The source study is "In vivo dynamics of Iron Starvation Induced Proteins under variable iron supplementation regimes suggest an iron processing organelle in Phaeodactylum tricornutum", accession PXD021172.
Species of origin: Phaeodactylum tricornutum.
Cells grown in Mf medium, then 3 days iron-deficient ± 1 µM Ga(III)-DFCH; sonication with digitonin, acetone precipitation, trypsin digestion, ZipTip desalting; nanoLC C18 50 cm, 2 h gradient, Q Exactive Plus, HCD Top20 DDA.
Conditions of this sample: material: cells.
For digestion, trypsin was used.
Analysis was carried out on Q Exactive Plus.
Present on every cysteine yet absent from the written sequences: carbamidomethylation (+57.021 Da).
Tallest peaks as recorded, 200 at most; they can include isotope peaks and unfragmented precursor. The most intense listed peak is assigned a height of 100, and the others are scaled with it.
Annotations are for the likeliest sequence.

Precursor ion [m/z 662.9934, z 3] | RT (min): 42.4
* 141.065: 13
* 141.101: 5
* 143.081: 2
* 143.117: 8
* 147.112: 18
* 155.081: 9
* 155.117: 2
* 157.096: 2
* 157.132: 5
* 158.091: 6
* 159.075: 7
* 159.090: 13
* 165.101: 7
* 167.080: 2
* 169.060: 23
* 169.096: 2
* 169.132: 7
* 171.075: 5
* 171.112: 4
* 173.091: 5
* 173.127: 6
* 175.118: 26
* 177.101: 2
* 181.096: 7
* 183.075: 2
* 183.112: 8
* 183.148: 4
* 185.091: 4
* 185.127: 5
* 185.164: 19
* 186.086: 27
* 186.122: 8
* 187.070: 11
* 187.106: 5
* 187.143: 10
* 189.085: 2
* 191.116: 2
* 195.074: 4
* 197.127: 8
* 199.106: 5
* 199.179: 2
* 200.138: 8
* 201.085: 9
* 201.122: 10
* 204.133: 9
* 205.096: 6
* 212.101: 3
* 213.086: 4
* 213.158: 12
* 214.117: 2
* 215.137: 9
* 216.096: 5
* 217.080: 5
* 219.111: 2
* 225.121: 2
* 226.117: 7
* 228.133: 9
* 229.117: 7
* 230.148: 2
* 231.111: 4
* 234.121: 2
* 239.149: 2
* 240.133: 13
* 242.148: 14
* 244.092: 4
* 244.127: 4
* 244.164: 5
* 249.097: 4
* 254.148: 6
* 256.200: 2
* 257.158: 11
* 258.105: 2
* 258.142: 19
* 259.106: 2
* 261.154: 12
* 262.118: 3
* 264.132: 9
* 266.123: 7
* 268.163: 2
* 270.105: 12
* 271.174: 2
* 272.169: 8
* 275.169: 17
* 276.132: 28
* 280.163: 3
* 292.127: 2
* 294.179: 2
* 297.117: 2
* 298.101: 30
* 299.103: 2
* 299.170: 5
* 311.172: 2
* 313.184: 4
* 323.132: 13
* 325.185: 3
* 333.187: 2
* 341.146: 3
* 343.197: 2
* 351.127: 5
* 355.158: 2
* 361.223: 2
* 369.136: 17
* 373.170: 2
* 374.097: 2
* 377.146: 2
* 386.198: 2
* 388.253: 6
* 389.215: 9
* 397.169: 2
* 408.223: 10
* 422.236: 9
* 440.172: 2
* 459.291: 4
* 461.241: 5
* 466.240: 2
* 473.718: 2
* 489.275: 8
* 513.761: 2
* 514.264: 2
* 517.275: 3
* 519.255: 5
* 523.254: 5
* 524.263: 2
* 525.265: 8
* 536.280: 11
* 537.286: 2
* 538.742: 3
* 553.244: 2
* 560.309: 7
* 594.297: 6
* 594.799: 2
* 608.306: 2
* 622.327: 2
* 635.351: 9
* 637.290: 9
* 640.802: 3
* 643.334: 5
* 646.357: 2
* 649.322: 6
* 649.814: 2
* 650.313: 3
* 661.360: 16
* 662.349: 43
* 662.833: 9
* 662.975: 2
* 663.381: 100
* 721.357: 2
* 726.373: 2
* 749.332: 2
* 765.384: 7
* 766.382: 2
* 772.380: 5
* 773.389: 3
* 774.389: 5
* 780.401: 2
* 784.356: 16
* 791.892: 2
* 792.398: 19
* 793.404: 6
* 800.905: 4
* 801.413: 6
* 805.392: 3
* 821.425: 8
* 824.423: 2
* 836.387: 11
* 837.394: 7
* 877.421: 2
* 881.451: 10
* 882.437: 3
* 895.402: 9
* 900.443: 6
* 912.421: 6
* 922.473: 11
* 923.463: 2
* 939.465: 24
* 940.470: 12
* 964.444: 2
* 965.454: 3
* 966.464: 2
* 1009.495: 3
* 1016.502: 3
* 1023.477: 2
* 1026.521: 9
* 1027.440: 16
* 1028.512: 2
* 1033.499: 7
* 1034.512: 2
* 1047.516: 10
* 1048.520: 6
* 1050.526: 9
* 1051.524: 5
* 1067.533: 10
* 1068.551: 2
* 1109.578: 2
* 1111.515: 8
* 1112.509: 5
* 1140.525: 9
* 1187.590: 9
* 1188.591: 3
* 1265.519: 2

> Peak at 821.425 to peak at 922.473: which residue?
Subtraction gives 101.048, which matches the residue mass of threonine (T) (101.048).

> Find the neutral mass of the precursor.
Computed: 1985.958 Da. Method: (m/z − 1.00728) × 3.

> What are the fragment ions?
147.112 is y1+ +K | 275.169 is y2+ +Q | 422.236 is y3+ +F | 536.280 is y4+ +N | 635.351 is y5+ +V | 821.425 is y6+ +W | 922.473 is y7+ +T | 1050.526 is y8+ +Q | 1187.590 is y9+ +H | 594.297 is y9++ | 765.384 is y12++ +TLQ | 800.905 is y13++ +A | 187.070 is b2+ +EG | 257.158 is y2-H2O+ | 258.142 is y2-NH3+ | 519.255 is y4-NH3+ | 1033.499 is y8-NH3+ | 649.322 is y10-H2O++ | 649.814 is y10-NH3++ | 792.398 is y13-NH3++ | 169.060 is b2-H2O+ | 298.101 is b3-H2O+ | 369.136 is b4-H2O+ | 440.172 is b5-H2O+ | 912.421 is b16-NH3++ | 159.075 is a2+ | 226.117 is internal AAT-H2O | 244.127 is internal AAT | 258.105 is internal GEA | 325.185 is internal TLQ-H2O | 343.197 is internal TLQ | 373.170 is internal EAAT | 553.244 is internal HQTW | 159.090 is imm(W) | 299.103 is b3-H2O+ isotope | 537.286 is y4+ isotope | 594.799 is y9++ isotope | 650.313 is y10-NH3++ isotope | 801.413 is y13++ isotope | 1051.524 is y8+ isotope | 1188.591 is y9+ isotope

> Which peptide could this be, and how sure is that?
EGEAATLQHQTWVNFQK
Confidence: firm
Runners-up: none

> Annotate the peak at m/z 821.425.
The annotation at m/z 821.425 is y6+, which stands for the last 6 residues (WVNFQK), charge 1+.

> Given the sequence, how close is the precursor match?
The error is -0.6 ppm relative to the theoretical m/z of 662.9938.

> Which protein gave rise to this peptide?
Uncharacterized protein (PTTT1_LOCUS50317, A0A8J9SWV5), residues 74 to 90.

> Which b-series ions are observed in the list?
b2.